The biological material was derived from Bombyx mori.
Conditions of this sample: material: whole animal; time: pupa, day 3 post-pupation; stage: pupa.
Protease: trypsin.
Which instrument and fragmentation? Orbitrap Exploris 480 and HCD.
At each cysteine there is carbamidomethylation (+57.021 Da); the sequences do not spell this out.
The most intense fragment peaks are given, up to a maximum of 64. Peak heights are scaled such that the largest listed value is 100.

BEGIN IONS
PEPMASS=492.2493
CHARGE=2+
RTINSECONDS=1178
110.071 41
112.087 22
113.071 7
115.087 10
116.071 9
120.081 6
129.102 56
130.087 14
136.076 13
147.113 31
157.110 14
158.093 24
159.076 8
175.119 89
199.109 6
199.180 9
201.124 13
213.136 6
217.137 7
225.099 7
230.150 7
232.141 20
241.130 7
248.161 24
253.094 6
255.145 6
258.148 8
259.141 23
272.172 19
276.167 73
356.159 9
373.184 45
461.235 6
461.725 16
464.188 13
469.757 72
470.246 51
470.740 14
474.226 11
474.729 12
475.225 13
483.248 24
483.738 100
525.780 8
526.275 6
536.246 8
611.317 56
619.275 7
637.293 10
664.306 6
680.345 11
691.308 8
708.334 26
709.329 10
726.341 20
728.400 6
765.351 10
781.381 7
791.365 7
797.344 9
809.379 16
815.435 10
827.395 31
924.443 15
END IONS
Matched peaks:
112.087 → imm R-17
136.076 → imm Y
157.110 → y1-18
158.093 → y1-17
175.119 → y1
241.130 → b2-17
259.141 → y2-17
276.167 → y2
356.159 → b3-17
373.184 → b3
483.248 → prec-18(2+)
483.738 → prec-17(2+)
536.246 → b4
611.317 → y5
637.293 → b5
691.308 → b6-17
708.334 → b6
726.341 → y6
781.381 → a7
791.365 → b7-18
809.379 → b7
827.395 → y7
Ranked matches:
* RTDYTATR | 99%
PTMs: none
Formula: C40H66N14O15
Bonds covered: 7 of 7
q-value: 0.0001
Precursor neutral mass: 982.484 Da
Residues the ladder does not order: none